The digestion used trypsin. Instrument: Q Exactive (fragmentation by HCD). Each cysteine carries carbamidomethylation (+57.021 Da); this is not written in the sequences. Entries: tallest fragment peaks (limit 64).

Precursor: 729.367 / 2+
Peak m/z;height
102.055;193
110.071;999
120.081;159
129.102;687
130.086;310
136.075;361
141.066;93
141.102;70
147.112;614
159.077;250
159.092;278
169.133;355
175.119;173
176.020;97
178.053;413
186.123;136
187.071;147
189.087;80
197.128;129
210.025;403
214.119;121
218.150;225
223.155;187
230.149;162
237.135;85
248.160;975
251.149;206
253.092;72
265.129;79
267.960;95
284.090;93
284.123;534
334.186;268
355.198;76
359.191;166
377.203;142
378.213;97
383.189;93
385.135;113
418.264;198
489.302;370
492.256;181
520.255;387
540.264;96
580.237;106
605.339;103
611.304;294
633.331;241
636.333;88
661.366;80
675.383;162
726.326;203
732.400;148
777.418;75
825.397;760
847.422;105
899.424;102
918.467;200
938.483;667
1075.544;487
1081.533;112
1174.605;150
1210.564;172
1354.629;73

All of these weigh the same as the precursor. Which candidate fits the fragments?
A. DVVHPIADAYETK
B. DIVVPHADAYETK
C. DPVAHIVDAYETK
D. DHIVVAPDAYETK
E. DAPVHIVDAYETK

Answer E: DAPVHIVDAYETK. Number of matched b and y ions: 12 for A, 12 for B, 17 for C, 12 for D and 21 for E.

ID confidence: confident, 99%
Annotation: 102.055 E immonium, 110.071 H immonium, 129.102 y1-H2O, 130.086 y1-NH3, 136.075 Y immonium, 147.112 y1, 159.077 a2, 169.133 int. PV-CO, 187.071 b2, 197.128 int. PV, 223.155 int. HI-CO, 230.149 y2-H2O, 237.135 int. VH, 248.160 y2, 251.149 int. HI, 284.123 b3, 334.186 int. PVH, 355.198 a4, 359.191 y3-H2O, 377.203 y3, 383.189 b4, 492.256 a5, 520.255 b5, 540.264 y4, 605.339 a6, 611.304 y5, 633.331 b6, 636.333 y11++, 661.366 int. PVHIVD, 726.326 y6, 732.400 b7, 825.397 y7, 847.422 b8, 918.467 b9, 938.483 y8, 1075.544 y9, 1081.533 b10, 1174.605 y10, 1210.564 b11